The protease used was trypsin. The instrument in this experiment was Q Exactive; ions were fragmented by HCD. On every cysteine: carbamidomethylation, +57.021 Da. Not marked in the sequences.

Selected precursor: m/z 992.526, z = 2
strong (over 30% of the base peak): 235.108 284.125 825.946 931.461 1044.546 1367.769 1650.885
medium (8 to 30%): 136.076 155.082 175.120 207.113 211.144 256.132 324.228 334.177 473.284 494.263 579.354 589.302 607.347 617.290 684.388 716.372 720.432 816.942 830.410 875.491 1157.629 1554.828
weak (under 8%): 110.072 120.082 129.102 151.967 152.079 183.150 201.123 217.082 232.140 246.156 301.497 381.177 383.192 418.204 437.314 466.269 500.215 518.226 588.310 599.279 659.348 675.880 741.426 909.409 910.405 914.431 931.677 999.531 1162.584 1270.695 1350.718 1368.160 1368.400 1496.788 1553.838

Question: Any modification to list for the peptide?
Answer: No modifications to list.

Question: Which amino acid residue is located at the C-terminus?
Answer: R, arginine.

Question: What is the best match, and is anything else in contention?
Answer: {"SFVPGEPLLITNGADNAIR": "99%"}

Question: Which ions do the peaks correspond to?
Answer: 120.082 is imm. F, 155.082 is internal PG, 175.120 is y1, 183.150 is internal PL-CO, 207.113 is a2, 211.144 is internal PL, 235.108 is b2, 284.125 is internal PGE, 324.228 is internal PLL, 334.177 is b3, 381.177 is internal PGEP, 383.192 is internal VPGE, 437.314 is internal PLLI, 473.284 is y4, 494.263 is internal PGEPL, 588.310 is y5, 589.302 is a6, 599.279 is b6-H2O, 607.347 is internal PGEPLL, 617.290 is b6, 659.348 is y6, 675.880 is y13-NH3^2, 684.388 is y13^2, 716.372 is y7, 816.942 is y16-H2O^2, 825.946 is y16^2, 830.410 is y8, 914.431 is y9-NH3, 931.461 is y9, 1044.546 is y10, 1157.629 is y11, 1367.769 is y13, 1553.838 is y15, 1554.828 is y15 13C, 1650.885 is y16

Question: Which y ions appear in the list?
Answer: y1, y4, y5, y6, y7, y8, y9, y10, y11, y13, y15 and y16.

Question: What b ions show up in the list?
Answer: b2, b3 and b6.